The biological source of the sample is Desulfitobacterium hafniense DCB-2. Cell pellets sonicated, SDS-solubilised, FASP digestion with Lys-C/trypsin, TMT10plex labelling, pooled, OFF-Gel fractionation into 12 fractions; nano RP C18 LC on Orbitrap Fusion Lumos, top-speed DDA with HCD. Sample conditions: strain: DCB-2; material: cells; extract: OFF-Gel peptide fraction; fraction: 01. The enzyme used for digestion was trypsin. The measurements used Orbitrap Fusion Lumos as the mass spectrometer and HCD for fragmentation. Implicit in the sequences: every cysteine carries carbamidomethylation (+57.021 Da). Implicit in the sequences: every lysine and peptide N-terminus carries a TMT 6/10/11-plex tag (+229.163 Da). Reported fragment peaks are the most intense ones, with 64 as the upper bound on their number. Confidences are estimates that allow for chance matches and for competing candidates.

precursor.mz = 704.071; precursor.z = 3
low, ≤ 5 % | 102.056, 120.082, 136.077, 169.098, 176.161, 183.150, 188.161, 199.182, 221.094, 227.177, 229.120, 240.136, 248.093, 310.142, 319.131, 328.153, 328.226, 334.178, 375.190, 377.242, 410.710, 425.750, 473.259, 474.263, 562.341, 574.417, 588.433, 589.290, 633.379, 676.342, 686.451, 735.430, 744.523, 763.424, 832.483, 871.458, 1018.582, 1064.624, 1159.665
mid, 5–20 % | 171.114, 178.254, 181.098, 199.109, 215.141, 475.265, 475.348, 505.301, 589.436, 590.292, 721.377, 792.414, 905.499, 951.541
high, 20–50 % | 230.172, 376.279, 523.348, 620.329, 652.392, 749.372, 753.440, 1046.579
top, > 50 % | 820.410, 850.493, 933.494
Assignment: FQDEAILLTPTEFK
How sure: 0.99
PTMs: only the fixed ones | Molecular formula: C93[13C]8H158N18[15N]2O28 | Calculated monoisotopic mass: 2109.1764 Da | Intensity explained: 83% | Cleavages seen: 13 of 13 | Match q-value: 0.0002 | Protein: Stage 0 sporulation protein A homolog (Dhaf_1367, B8G2A5) | Precursor neutral mass: 2109.191 Da
Peak labels:
820.41	b5
933.49	b6
850.49	y5
749.37	b4
376.28	y1
523.35	y2
230.17	cleaved tag
1046.58	b7
620.33	b3
753.44	y4
652.39	y3
905.50	a6
792.41	a5
951.54	y6
171.11	internal TP-CO
181.10	internal TP-H2O
199.11	internal TP
215.14	internal LT
721.38	a4
505.30	b2
310.14	internal PTE-H2O
377.24	b1
227.18	internal IL
120.08	F immonium
199.18	internal IL-CO
1159.67	b8
425.75	y5++
1064.62	y7
328.15	internal PTE
735.43	y4-H2O
832.48	y5-H2O
328.23	internal LLT
1018.58	a7
102.06	E immonium